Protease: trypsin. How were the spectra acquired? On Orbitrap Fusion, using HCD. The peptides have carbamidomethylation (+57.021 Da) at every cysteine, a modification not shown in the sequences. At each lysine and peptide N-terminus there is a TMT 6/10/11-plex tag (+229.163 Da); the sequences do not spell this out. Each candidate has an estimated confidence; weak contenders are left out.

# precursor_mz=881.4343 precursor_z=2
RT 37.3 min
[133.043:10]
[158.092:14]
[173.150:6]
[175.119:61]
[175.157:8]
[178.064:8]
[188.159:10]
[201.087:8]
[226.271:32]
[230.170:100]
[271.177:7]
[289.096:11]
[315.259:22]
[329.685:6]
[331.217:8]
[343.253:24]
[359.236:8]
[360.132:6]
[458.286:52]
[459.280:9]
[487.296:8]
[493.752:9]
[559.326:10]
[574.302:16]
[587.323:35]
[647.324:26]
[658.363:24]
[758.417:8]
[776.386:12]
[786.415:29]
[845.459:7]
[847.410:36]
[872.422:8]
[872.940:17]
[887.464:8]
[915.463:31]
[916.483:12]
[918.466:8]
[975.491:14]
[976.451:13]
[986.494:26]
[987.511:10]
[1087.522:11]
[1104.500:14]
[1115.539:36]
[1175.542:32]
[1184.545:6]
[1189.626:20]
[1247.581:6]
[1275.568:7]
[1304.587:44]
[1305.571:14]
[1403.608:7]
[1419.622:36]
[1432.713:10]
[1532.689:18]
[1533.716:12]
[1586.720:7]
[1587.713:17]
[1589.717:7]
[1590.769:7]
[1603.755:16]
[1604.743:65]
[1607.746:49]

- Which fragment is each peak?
  230.170 is intact tag; 175.119 is y1; 458.286 is b2; 1304.587 is y11; 847.410 is y7; 1419.622 is y12; 1115.539 is b8; 587.323 is b3; 1175.542 is y10; 915.463 is b6; 786.415 is b5; 647.324 is y5; 986.494 is b7; 658.363 is b4; 343.253 is b1; 315.259 is a1; 1104.500 is y9; 158.092 is y1-NH3; 976.451 is y8; 289.096 is internal-CQ; 133.043 is C(cam) immonium; 559.326 is a3; 887.464 is a6; 359.236 is y3; 872.422 is precursor-H2O^2; 201.087 is internal-EA; 758.417 is a5; 487.296 is y4; 1403.608 is b10; 1275.568 is b9; 271.177 is y2-NH3; 360.132 is internal-CQA; 1247.581 is a9

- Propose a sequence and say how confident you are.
  1. LDEAQEAECQALR (99%)